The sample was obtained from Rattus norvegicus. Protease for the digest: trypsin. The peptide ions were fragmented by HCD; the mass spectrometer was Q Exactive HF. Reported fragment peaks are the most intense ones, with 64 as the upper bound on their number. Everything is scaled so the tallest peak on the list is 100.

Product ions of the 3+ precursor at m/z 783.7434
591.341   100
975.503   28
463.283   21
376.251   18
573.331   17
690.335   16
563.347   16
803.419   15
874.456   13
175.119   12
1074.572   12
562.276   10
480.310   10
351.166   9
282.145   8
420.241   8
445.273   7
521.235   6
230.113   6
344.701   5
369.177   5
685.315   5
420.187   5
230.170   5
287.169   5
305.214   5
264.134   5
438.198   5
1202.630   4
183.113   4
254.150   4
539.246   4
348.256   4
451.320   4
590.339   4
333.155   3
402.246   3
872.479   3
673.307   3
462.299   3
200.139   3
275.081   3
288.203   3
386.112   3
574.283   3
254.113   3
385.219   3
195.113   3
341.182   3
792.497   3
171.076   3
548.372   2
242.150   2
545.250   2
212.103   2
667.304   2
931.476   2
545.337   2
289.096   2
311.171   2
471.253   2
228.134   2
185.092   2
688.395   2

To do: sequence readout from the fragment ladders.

Neutral precursor mass: 2348.208 Da, from m/z 783.7434 at charge 3+.

y series, read from the C-terminus, starting from water plus a proton (19.018):
y1 175.119: +156.101 = R
y2 288.203: +113.084 = L/I
y3 402.246: +114.043 = N
y4 562.276: +160.030 = C(+57.02)
y5 690.335: +128.059 = Q
y6 803.419: +113.084 = L/I
y7 874.456: +71.037 = A
y8 975.503: +101.047 = T
y9 1074.572: +99.069 = V
y10 1202.630: +128.058 = Q
What remains between the final y ion and the whole peptide (MH+)? 1146.59 = a gap, not read here

The b ions, taken from the N-terminus, build up from a proton (1.007):
b1 376.251: +375.244 = A with the terminal +304.21
b2 463.283: +87.032 = S
b3 591.341: +128.058 = Q
b4 688.395: +97.054 = P
b6 872.479: +184.084 = a gap consistent with P + S

Between the cleavages of b 872.479 and y 1202.630, by the precursor mass: 275.11 = a gap consistent with F + Q, or M(+15.99) + Q

Combined: [TMTpro]-ASQP[184.084][275.11]QVTALQC[Carbamidomethyl]NLR. These steps give only the mass of each gap. Any L could be I.

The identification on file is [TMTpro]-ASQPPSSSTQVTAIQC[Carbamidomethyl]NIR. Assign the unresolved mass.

Gap 184.084 -> PS (184.085)
Gap 275.11 -> SST (275.112)
Whole peptide: calculated 2348.208 Da, measured 2348.208.

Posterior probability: 0.99
Fragment assignments: {"591.34": "b3", "975.50": "y8", "463.28": "b2", "376.25": "b1", "573.33": "b3-H2O", "690.34": "y5", "563.35": "a3", "803.42": "y6", "874.46": "y7", "175.12": "y1", "1074.57": "y9", "562.28": "y4", "282.15": "int PPS", "445.27": "b2-H2O", "230.11": "int TQ", "369.18": "int PPSS", "305.21": "cleaved tag", "264.13": "int PPS-H2O", "1202.63": "y10", "348.26": "a1", "402.25": "y3", "872.48": "b6", "673.31": "y5-NH3", "200.14": "int QV-CO", "275.08": "int C[Carbamidomethyl]N", "288.20": "y2", "385.22": "y3-NH3", "195.11": "int PP", "242.15": "int IQ", "545.25": "y4-NH3", "212.10": "int TQ-H2O", "289.10": "int QC[Carbamidomethyl]", "228.13": "int QV", "185.09": "int PS", "688.40": "b4"}